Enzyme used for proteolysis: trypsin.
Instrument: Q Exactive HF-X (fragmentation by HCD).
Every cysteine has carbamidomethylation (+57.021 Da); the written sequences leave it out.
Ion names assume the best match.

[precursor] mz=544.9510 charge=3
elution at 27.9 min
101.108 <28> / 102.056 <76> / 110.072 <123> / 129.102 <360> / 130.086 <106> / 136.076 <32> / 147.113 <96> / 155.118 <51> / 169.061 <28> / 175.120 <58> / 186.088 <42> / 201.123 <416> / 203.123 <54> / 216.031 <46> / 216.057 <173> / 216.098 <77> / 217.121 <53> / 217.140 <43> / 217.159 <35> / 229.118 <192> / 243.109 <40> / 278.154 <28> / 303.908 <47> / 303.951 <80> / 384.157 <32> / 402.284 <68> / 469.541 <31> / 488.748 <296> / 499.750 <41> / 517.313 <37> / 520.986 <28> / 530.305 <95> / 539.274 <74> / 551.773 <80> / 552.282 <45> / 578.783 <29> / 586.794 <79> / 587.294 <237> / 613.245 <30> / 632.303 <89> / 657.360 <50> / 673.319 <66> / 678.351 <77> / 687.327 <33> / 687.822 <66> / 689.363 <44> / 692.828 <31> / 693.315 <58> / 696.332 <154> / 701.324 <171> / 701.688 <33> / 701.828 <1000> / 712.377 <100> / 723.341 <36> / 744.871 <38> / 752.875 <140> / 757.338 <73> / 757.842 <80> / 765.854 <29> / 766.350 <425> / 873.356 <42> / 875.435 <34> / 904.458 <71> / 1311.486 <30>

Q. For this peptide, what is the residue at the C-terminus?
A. The residue is lysine (K).

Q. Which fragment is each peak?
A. 129.102: y1-H2O; 488.748: y9^2; 696.332: y13^2; 752.875: y14^2; 130.086: y1-NH3; 147.113: y1; 632.303: y12^2; 678.351: b13^2; 102.056: imm(E); 539.274: prec-NH3^3; 687.822: y13-NH3^2; 657.360: b6; 723.341: y7; 687.327: y13-H2O^2; 101.108: a1; 278.154: y2

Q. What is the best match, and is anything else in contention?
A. {"KLQGTEPRPSSSSMK": 0.99}